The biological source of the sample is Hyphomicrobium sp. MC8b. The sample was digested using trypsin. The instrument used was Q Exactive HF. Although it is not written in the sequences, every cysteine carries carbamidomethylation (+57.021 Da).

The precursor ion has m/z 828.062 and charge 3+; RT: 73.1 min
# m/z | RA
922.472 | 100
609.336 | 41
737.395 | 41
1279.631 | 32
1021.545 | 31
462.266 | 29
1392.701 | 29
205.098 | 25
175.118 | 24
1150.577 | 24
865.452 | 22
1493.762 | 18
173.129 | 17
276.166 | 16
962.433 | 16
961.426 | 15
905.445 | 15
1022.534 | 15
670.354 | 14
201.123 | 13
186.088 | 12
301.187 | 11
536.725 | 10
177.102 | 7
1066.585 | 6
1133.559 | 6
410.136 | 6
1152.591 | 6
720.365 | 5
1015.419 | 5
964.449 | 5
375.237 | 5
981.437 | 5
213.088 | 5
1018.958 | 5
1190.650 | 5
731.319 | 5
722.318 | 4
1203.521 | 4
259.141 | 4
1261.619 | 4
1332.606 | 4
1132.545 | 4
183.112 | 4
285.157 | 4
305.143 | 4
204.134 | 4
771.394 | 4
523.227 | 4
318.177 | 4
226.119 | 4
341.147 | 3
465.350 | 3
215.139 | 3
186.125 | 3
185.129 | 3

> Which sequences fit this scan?
FGIGM[+15.9949]NTDHTLEEVGQQFSVTR (confidence 99%)

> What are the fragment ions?
173.129 is VT-28 internal, 175.118 is y1, 177.102 is a2, 183.112 is VT-18 internal, 186.088 is GQ internal, 201.123 is VT internal, 205.098 is b2, 215.139 is TL internal, 259.141 is y2-17, 276.166 is y2, 285.157 is VGQ internal, 318.177 is b3, 375.237 is y3, 462.266 is y4, 536.725 is b10-18^2, 609.336 is y5, 720.365 is y6-17, 722.318 is b13-18^2, 731.319 is b13^2, 737.395 is y6, 865.452 is y7, 905.445 is y8-17, 922.472 is y8, 1021.545 is y9, 1133.559 is y10-17, 1150.577 is y10, 1261.619 is y11-18, 1279.631 is y11, 1332.606 is b12, 1392.701 is y12, 1493.762 is y13

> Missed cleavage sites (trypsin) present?
None were missed.

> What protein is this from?
RNA polymerase sigma factor RpoD (rpoD, A0A1I7NWS9, Hyphomicrobium facile), residues 608 to 629; number of other genes with the same peptide: 1.

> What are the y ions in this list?
y1, y2, y3, y4, y5, y6, y7, y8, y9, y10, y11, y12 and y13.

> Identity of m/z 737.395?
Peak at m/z 737.395, assigned y6: the last 6 residues (QFSVTR), charge 1+.